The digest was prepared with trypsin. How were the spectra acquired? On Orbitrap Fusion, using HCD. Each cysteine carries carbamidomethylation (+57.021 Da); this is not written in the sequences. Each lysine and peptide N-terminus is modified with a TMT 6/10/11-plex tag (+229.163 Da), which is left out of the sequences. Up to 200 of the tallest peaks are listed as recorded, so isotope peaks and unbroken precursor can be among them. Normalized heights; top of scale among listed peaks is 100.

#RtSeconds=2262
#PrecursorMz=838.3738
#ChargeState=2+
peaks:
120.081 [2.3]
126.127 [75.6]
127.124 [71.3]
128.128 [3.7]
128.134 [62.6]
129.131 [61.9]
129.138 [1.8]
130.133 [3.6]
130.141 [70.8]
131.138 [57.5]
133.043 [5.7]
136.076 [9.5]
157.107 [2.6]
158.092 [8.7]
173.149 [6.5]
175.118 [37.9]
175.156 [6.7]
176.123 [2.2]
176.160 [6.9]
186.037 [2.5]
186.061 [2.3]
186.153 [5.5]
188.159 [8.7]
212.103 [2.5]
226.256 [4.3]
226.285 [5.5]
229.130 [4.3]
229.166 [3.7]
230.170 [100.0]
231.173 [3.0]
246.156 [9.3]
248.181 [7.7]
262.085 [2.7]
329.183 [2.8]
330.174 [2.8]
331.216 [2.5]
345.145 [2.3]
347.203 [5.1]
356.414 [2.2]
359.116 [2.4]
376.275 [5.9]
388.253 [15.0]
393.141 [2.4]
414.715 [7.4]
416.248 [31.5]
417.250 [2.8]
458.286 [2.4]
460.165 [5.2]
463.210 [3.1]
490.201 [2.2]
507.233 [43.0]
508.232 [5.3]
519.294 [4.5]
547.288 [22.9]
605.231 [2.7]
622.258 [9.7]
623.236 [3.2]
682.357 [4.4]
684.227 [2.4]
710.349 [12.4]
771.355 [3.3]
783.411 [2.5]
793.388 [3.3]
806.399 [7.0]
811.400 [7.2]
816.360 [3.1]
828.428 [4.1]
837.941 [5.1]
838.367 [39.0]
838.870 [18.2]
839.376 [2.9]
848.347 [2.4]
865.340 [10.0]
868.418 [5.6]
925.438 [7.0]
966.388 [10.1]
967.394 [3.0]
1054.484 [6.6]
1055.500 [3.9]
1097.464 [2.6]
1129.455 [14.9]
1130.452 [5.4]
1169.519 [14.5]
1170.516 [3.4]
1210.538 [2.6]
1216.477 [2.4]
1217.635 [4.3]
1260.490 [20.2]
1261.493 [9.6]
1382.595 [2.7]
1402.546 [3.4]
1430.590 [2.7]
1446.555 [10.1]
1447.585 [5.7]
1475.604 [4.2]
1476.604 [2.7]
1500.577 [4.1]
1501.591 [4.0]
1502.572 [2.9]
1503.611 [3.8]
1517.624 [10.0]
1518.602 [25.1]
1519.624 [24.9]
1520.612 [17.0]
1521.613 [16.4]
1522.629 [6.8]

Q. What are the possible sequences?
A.
1. WMYTGGEDCTAR (prob. 99%)

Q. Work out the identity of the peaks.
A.
y1 +R: 175.118
y2 +A: 246.156
y3 +T: 347.203
y4 +C: 507.233
y5 +D: 622.258
y8 +GGE: 865.340
y9 +T: 966.388
y10 +Y: 1129.455
y11 +M: 1260.490
b1 +W: 416.248
b2 +M: 547.288
b3 +Y: 710.349
b4 +T: 811.400
b5 +G: 868.418
b6 +G: 925.438
b7 +E: 1054.484
b8 +D: 1169.519
b10 +CT: 1430.590
y1-H2O: 157.107
y1-NH3: 158.092
y2-NH3: 229.130
y3-NH3: 330.174
y4-NH3: 490.201
y5-NH3: 605.231
b4-H2O: 793.388
a1: 388.253
a2: 519.294
a3: 682.357
precursor²⁺: 838.367
int CT: 262.085
int GGED: 359.116
imm. C(cam): 133.043
imm. Y: 136.076
tag ion: 230.170
reporter: 126.127
reporter: 127.124
reporter: 128.128
reporter: 128.134
reporter: 129.131
reporter: 129.138
reporter: 130.133
reporter: 130.141
reporter: 131.138
y1 iso1: 176.123
tag ion iso1: 231.173
b1 iso1: 417.250
y4 iso1: 508.232
precursor²⁺ iso1: 838.870
precursor²⁺ iso2: 839.376
y9 iso1: 967.394
y10 iso1: 1130.452
b8 iso1: 1170.516
y11 iso1: 1261.493

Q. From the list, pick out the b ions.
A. b1, b2, b3, b4, b5, b6, b7, b8 and b10.

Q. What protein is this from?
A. Target of rapamycin complex subunit LST8 (MLST8, Q9BVC4), residues 99 to 110.

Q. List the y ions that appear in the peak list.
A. y1, y2, y3, y4, y5, y8, y9, y10 and y11.